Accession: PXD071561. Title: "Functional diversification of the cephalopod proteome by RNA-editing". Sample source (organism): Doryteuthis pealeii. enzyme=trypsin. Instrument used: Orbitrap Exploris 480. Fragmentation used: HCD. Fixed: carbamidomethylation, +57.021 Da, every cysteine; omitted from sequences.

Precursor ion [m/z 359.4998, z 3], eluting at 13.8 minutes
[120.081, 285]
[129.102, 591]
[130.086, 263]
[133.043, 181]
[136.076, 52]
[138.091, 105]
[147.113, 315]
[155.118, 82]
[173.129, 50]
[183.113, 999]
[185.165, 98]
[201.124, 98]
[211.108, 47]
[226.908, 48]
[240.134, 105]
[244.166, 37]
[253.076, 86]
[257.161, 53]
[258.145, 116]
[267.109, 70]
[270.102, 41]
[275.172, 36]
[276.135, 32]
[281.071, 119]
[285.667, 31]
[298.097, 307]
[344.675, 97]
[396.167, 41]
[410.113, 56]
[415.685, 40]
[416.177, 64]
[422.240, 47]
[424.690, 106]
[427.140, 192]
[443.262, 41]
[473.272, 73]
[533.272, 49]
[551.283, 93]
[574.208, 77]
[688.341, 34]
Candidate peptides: {"EVCHEFQK": "99%"}
Elemental formula: C46H69N13O15S | Theoretical neutral mass: 1075.4757 Da | Explained intensity: 55% | Residues the ladder does not order: E1-V2
Peak labels: 147.11 y1 | 275.17 y2 | 138.09 y2++ | 422.24 y3 | 551.28 y4 | 688.34 y5 | 344.68 y5++ | 424.69 y6++ | 129.10 y1-H2O | 130.09 y1-NH3 | 257.16 y2-H2O | 258.15 y2-NH3 | 533.27 y4-H2O | 415.69 y6-H2O++ | 416.18 y6-NH3++ | 211.11 b2-H2O | 201.12 a2 | 427.14 internal-CHE | 574.21 internal-CHEF | 120.08 F immonium | 133.04 C(cam) immonium